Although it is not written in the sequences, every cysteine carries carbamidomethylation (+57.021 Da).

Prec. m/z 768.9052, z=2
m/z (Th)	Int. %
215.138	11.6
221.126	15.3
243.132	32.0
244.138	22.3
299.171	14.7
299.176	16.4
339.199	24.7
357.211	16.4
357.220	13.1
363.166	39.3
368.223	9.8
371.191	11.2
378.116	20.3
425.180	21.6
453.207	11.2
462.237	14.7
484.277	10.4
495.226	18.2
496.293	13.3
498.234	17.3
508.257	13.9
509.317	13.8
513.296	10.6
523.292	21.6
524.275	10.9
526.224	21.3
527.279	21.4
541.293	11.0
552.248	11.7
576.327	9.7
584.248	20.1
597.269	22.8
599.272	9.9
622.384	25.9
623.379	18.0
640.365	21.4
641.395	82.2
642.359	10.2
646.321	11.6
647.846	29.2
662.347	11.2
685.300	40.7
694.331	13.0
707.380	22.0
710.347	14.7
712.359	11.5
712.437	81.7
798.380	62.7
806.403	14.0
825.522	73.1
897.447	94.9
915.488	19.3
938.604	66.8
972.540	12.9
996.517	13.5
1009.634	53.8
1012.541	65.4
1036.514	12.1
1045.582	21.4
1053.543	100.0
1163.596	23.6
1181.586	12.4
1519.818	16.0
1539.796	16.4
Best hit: LEIQGVVLTMYDR
Conf.: 0.99
Competing matches: none
PTMs: none
Mass error: -3.8 ppm
Cleavages seen: 10 of 12
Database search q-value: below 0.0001
Source protein: Chromosome partitioning protein ParA (parA, B8GW31)
Measured neutral mass: 1535.796 Da
Residues the ladder does not order: Y11-R13
Fragment ions: 215.14: a(2); 243.13: b(2); 299.17: IQG internal; 371.19: EIQ internal; 453.21: y(3); 484.28: b(4); 523.29: b(5)-H2O; 524.28: b(5)-NH3; 527.28: y(9)++; 541.29: b(5); 584.25: y(4); 640.37: b(6); 647.85: y(11)++; 685.30: y(5); 712.36: y(12)++; 798.38: y(6); 897.45: y(7); 996.52: y(8); 1036.51: y(9)-NH3; 1053.54: y(9); 1163.60: y(10)-H2O; 1181.59: y(10)
Another precursor seems to contribute: TFNYALLAPQIVGK, charge 2, m/z 767.93; its peaks: 363.17: b(3); 526.22: b(4); 597.27: b(5); 641.40: y(6); 710.35: b(6); 712.44: y(7); 825.52: y(8); 938.60: y(9); 1009.63: y(10)

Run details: The sample was sourced from Caulobacter vibrioides NA1000. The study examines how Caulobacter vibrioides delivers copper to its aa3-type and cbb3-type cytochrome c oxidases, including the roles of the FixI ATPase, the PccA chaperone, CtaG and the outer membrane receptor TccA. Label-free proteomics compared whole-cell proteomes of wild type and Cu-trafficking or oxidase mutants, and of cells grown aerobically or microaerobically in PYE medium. Sample details: strain: NA1000; material: whole cells. The proteins underwent trypsin digestion. Measured on timsTOF Pro.